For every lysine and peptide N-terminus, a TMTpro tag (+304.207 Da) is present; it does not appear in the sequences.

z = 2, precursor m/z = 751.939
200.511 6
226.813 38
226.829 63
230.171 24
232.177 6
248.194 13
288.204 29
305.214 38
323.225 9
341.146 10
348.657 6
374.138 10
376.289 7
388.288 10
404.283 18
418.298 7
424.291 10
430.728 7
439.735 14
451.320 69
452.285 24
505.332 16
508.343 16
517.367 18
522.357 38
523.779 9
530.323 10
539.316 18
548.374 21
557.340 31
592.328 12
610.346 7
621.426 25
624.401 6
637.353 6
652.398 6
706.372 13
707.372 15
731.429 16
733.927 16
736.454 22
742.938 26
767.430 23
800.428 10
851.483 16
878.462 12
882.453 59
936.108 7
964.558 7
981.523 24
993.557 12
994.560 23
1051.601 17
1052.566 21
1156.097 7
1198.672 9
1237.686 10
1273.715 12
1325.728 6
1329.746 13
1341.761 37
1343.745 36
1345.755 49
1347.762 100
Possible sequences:
1. FSIDDVAK 0.99
Mods: only the fixed ones | Elemental formula: C56[13C]14H113N11[15N]4O20 | Measured neutral mass: 1501.863 Da | Order not fixed by the main ion series: none
Peaks accounted for:
- cleaved tag, 305.214
- a1, 424.291
- y1, 451.320
- b1, 452.285
- y2-NH3, 505.332
- y2, 522.357
- b2, 539.316
- y3, 621.426
- a3, 624.401
- b3, 652.398
- y4, 736.454
- parent-H2O^2, 742.938
- b4, 767.430
- y5, 851.483
- b5, 882.453
- y6, 964.558
- b6, 981.523
- y7, 1051.601
- b7, 1052.566

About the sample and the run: The protein sample was treated with trypsin for digestion. The spectra were recorded on Orbitrap Fusion Lumos.